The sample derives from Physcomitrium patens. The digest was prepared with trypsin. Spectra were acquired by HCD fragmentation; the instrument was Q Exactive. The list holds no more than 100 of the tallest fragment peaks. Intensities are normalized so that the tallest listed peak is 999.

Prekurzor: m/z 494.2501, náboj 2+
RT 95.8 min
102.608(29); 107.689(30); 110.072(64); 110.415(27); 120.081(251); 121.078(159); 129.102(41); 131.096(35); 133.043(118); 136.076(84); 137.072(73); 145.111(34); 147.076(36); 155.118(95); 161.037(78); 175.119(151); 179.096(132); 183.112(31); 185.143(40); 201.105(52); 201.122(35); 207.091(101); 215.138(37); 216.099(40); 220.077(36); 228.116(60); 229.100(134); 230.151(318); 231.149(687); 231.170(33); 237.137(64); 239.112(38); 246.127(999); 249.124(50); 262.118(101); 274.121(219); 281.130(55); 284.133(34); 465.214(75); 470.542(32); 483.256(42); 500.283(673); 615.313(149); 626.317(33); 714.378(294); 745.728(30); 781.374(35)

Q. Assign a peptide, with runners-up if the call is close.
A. C(cam)IVDPIDR
Confidence: 98%
Other possibilities: none close

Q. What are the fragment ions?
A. a2 at 246.13, y4 at 500.28, y6 at 714.38, b2 at 274.12, y1 at 175.12, y5 at 615.31, a1 at 133.04, y4-NH3 at 483.26

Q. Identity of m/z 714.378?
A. For m/z 714.378, the assignment is y6: the last 6 residues (VDPIDR), charge 1+.

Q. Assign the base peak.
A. Ion: a2. m/z: 246.127. Corresponds to the first 2 residues (CI), charge 1+, minus CO.

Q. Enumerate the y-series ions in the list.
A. y1, y4, y5 and y6.

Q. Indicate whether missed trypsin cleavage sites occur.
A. No missed cleavages.